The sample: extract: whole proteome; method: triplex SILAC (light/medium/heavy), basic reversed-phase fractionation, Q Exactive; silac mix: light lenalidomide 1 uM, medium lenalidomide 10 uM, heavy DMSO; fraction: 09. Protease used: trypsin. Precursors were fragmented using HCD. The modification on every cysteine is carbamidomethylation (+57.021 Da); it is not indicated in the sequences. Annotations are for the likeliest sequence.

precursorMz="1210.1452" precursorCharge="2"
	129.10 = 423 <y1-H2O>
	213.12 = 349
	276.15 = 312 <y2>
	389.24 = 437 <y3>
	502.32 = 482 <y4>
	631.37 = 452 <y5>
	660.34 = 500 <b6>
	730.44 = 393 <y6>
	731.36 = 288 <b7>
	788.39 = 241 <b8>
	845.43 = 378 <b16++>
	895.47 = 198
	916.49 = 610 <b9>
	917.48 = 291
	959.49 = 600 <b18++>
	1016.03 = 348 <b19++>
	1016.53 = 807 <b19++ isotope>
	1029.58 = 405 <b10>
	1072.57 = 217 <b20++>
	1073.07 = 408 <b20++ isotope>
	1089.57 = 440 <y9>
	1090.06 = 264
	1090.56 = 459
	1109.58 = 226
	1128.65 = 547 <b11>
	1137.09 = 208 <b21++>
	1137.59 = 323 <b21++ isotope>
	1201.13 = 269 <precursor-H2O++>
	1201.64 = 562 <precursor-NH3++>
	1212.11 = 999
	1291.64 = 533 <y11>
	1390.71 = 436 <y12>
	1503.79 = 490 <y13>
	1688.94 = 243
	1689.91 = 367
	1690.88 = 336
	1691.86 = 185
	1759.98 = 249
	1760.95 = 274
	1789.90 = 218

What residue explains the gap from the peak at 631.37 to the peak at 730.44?
The observed gap, 99.07, agrees with the residue mass of valine (V), 99.07.

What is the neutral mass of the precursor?
The value is 2418.276 Da, the product of (m/z − 1.00728) and 2.

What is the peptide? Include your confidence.
LKATMDAGKLVSDEMVVELIEK
Confidence: 99%

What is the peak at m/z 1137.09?
m/z 1137.09 is assigned as b21++, that is, the first 21 residues (LKATMDAGKLVSDEMVVELIE), charge 2+.

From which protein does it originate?
Adenylate kinase 2, mitochondrial (AK2, P54819), residues 64 to 85.

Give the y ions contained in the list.
y2, y3, y4, y5, y6, y9, y11, y12 and y13.